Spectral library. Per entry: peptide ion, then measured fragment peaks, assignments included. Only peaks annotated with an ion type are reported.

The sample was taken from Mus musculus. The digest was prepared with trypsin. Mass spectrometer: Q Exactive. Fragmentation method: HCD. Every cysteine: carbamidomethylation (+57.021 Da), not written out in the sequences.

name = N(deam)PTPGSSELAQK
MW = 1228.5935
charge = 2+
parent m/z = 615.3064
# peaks
86.097;9.5[Imm-L/I] 129.103;8.8[y1-18] 130.087;3.6[y1-17] 147.113;11.2[y1] 155.082;3.6[int(PG)]
185.093;19.8[a2] 199.108;4.3[int(PT)] 213.088;30.9[b2] 258.146;3.8[y2-17] 296.124;10.2[b3-18]
314.135;52.6[b3] 346.209;7.4[y3] 449.737;6.1[y9-18^2] 458.741;55.7[y9^2] 459.295;5.0[y4]
500.260;23.7[y10-18^2] 509.265;9.8[y10^2] 675.372;5.7[y6] 762.403;7.3[y7] 819.422;14.4[y8]
916.476;100.0[y9] 1017.525;8.4[y10]
Confidence in the match: almost certain

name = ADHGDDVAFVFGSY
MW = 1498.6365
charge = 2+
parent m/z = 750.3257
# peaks
110.072;25.2[Imm-H] 120.081;100.0[Imm-F] 136.076;26.8[Imm-Y] 182.082;47.1[y1] 205.098;14.8[int(FG)]
247.144;8.8[int(FV)] 251.104;19.8[y2-18] 269.113;40.9[y2] 292.130;22.6[int(FGS)] 308.126;14.4[y3-18]
326.136;11.7[y3] 455.194;15.2[y4-18] 464.694;9.9[b9^2] 473.205;13.0[y4] 611.206;11.4[b6]
710.274;20.1[b7] 781.313;40.5[b8] 928.380;72.0[b9] 1027.449;55.5[b10] 1174.521;15.3[b11]
Confidence in the match: almost certain

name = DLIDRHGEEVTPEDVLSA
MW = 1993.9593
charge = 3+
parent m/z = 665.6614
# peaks
159.077;8.8[y2-18] 177.088;30.0[y2] 201.124;17.3[a2] 229.118;9.1[b2] 342.130;34.1[int(PED)]
441.198;10.7[int(PEDV)] 443.179;7.4[int(TPED)] 533.255;7.4[b9^2] 582.786;7.7[b10^2] 624.306;15.9[b11-18^2]
633.312;22.3[y6] 746.359;9.9[b13^2] 794.873;5.6[b14-18^2] 803.872;100.0[b14^2] 853.407;36.6[b15^2]
1164.573;9.7[b10] 1247.595;9.0[b11-18] 1265.617;20.9[b11]
Confidence in the match: almost certain